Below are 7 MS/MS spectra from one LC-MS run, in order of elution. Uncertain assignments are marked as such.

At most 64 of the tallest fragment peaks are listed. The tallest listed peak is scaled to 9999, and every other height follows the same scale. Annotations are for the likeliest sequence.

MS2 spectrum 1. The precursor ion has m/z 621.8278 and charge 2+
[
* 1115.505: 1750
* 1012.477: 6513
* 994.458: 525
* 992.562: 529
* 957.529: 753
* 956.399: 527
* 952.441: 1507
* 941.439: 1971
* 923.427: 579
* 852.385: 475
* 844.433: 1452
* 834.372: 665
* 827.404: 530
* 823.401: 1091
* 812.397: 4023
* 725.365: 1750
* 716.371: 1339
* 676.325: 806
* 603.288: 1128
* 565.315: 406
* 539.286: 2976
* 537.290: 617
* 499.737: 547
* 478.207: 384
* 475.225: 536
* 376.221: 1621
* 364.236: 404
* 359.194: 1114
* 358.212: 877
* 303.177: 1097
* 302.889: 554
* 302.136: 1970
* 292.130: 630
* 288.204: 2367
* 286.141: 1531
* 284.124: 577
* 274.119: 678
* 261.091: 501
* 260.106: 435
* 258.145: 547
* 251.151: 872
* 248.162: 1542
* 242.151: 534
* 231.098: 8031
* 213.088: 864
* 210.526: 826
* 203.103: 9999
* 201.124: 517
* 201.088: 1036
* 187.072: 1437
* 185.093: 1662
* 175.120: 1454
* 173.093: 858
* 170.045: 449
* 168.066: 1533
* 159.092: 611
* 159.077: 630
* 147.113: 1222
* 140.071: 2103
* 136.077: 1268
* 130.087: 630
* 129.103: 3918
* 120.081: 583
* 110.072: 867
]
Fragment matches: 175.120 [y1], 303.177 [y2], 475.225 [y4], 603.288 [y5], 716.371 [y6], 844.433 [y7], 957.529 [y8], 187.072 [b2], 286.141 [b3], 827.404 [y7-NH3], 159.077 [a2], 258.145 [a3]
What it could be:
1. GEVIQLQGDQR (0.90)

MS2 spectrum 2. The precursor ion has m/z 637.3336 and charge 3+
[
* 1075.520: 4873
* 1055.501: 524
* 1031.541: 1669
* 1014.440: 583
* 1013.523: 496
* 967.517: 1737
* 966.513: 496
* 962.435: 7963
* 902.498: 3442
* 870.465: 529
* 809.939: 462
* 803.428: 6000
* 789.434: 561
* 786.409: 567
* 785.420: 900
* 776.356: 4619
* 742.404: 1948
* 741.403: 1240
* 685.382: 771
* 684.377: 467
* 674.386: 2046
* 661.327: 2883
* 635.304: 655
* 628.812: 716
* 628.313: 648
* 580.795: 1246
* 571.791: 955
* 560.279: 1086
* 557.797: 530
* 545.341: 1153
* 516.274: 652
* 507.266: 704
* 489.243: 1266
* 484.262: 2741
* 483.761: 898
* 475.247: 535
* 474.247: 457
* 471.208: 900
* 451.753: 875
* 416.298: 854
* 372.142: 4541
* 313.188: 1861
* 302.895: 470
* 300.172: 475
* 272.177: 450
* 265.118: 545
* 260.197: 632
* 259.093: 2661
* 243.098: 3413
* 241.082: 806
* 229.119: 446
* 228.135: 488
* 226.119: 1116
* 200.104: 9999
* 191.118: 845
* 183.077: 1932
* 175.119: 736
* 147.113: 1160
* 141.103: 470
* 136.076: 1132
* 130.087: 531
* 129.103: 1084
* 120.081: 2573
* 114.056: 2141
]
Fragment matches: 175.119 [y1], 489.243 [y4], 560.279 [y5], 661.327 [y6], 776.356 [y7], 962.435 [y8], 1075.520 [y9]
What it could be:
1. GQRIHLQLWDTAGQER as its M+2 isotope (0.60)
2. GQ[+0.9840]RIHLQLWDTAGQER as its M+1 isotope (0.20)
3. GQRIHLQ[+0.9840]LWDTAGQER as its M+1 isotope (0.15)

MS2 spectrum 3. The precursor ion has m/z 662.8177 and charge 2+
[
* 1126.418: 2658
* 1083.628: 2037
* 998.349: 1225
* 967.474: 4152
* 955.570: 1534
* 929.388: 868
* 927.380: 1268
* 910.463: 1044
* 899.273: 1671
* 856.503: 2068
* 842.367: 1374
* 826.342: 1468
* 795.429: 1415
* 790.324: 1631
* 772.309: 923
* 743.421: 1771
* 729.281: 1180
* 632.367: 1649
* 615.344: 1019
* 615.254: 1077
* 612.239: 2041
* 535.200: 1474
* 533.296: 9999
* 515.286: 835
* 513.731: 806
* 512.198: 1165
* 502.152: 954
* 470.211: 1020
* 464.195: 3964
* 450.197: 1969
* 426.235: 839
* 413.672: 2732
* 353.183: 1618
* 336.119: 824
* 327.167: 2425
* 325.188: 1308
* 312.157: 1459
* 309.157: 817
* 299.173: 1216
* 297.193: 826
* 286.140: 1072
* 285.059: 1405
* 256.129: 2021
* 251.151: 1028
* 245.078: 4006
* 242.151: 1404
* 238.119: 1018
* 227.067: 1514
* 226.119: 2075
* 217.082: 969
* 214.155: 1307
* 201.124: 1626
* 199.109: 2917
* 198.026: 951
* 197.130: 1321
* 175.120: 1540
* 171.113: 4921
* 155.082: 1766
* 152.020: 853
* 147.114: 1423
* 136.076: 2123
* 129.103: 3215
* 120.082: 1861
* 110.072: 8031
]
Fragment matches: 147.114 [y1], 533.296 [y5], 632.367 [y6], 795.429 [y7], 910.463 [y8], 967.474 [y9], 245.078 [b2], 129.103 [y1-H2O], 515.286 [y5-H2O], 615.344 [y6-NH3], 227.067 [b2-H2O], 512.198 [b5-H2O], 217.082 [a2], 286.140 [internal DIG], 336.119 [internal GDY], 136.076 [imm(Y)]
What it could be:
1. EDIGDYVPSTTK (0.99)

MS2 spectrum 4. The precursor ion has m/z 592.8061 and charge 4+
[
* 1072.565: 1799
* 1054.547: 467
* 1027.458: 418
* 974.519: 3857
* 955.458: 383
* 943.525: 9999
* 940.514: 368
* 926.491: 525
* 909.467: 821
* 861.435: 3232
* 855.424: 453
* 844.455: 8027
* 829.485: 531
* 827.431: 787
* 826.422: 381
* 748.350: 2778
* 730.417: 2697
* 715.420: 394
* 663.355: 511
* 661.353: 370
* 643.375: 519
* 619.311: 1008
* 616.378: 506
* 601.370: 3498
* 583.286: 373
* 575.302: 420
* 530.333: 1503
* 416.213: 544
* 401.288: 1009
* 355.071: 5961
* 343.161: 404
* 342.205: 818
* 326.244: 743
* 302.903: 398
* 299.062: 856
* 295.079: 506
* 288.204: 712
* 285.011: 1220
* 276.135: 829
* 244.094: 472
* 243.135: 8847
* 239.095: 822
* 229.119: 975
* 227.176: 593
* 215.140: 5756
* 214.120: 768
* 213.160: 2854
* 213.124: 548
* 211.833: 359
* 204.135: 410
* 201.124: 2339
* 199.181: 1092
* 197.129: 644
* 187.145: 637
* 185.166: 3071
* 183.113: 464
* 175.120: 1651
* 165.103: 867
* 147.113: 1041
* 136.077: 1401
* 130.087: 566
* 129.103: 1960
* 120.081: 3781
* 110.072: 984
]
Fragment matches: 147.113 [y1], 844.455 [y8], 943.525 [y9], 1072.565 [y10], 909.467 [b9], 129.103 [y1-H2O], 130.087 [y1-NH3], 827.431 [y8-NH3], 926.491 [y9-NH3], 1054.547 [y10-H2O], 342.205 [internal LEV], 343.161 [internal QVD]
What it could be:
1. ATDLSVQPPSADLEVQAGQVDVK as its M+1 isotope (0.35)
2. ATDLSVQ[+0.9840]PPSADLEVQAGQVDVK (0.20)

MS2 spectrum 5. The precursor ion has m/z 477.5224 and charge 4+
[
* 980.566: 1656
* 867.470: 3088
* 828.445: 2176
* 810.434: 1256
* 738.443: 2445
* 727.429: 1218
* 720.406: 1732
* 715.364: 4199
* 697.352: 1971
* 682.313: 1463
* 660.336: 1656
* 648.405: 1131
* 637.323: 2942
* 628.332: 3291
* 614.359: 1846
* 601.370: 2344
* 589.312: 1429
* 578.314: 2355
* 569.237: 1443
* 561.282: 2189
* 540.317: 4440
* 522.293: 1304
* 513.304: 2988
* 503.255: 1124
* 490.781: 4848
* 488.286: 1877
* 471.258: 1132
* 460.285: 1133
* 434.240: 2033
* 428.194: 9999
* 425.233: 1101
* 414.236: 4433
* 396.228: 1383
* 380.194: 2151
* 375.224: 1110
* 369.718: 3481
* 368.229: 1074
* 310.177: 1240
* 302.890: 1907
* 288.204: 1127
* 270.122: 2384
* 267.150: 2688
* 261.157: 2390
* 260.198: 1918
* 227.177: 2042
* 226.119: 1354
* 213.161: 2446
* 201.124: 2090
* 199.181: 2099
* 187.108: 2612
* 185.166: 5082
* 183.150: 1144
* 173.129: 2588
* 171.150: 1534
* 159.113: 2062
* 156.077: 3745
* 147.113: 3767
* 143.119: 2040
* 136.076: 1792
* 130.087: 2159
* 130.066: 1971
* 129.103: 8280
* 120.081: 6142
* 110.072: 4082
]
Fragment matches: 147.113 [y1], 261.157 [y2], 488.286 [y4], 601.370 [y5], 369.718 [y6 2+], 867.470 [y7], 434.240 [y7 2+], 490.781 [y8 2+], 540.317 [y9 2+], 414.236 [b4], 513.304 [b5], 628.332 [b6], 715.364 [b7], 828.445 [b8], 129.103 [y1-H2O], 130.087 [y1-NH3], 471.258 [y4-NH3], 425.233 [y7-H2O 2+], 396.228 [b4-H2O], 697.352 [b7-H2O], 810.434 [b8-H2O], 380.194 [internal IEH], 110.072 [imm(H)]
What it could be:
1. KGLDVDSLVIEHIQVNK (0.99)

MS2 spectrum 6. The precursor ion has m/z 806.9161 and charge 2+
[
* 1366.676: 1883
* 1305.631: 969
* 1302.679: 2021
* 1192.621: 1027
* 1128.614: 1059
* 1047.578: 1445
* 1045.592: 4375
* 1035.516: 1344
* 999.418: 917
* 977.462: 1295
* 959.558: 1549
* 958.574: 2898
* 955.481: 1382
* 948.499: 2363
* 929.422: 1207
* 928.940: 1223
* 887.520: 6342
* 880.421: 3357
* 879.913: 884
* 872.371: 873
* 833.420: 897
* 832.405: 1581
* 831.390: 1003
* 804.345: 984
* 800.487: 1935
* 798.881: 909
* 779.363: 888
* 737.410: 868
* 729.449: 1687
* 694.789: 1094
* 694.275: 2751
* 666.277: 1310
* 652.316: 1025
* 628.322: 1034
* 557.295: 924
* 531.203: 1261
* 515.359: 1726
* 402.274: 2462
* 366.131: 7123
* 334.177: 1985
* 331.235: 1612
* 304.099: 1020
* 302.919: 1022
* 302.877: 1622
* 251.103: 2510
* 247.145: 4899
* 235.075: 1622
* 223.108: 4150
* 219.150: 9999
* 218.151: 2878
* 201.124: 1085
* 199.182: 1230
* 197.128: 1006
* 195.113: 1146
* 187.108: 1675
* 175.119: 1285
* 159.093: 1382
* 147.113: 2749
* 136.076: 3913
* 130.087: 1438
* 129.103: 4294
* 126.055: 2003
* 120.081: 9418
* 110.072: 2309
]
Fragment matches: 147.113 [y1], 218.151 [y2], 331.235 [y3], 402.274 [y4], 515.359 [y5], 729.449 [y7], 800.487 [y8], 887.520 [y9], 958.574 [y10], 1045.592 [y11], 1192.621 [y12], 1366.676 [y14], 247.145 [b2], 334.177 [b3], 999.418 [b10], 129.103 [y1-H2O], 130.087 [y1-NH3], 201.124 [y2-NH3], 219.150 [a2], 187.108 [internal VS], 235.075 [internal SM[+15.9949]], 120.081 [imm(F)]
What it could be:
1. FVSSM[+15.9949]SASADVLALAK (0.99)

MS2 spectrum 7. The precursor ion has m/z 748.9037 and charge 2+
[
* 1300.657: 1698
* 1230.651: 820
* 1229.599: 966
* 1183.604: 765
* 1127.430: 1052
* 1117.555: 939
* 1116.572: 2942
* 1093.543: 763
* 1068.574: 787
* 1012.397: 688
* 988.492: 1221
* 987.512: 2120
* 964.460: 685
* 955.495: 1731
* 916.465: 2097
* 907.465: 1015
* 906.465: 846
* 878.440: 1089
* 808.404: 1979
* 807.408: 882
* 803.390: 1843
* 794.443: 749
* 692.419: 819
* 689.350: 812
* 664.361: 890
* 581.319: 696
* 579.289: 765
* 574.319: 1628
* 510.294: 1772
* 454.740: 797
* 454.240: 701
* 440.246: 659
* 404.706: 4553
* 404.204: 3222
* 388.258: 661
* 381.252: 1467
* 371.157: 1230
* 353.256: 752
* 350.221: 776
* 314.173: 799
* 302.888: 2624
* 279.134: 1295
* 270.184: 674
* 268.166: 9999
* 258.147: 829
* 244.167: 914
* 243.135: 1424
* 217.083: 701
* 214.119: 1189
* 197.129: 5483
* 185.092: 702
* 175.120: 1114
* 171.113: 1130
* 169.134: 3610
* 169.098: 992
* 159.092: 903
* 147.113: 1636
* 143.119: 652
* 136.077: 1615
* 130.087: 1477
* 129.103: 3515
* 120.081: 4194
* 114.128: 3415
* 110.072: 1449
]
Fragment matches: 147.113 [y1], 388.258 [y3], 574.319 [y5], 689.350 [y6], 803.390 [y7], 916.465 [y8], 987.512 [y9], 1116.572 [y10], 1300.657 [y12], 197.129 [b2], 268.166 [b3], 381.252 [b4], 510.294 [b5], 581.319 [b6], 129.103 [y1-H2O], 130.087 [y1-NH3], 258.147 [y2-NH3], 906.465 [b9-NH3], 169.134 [a2], 353.256 [a4], 243.135 [internal IE], 314.173 [internal AIE]
What it could be:
1. [+26.0157]-VAAIEALNDGELQK (0.85)

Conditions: The sample analysed here came from Homo sapiens. Enzyme used for proteolysis: trypsin. Instrument = Orbitrap Fusion Lumos; fragmentation = HCD.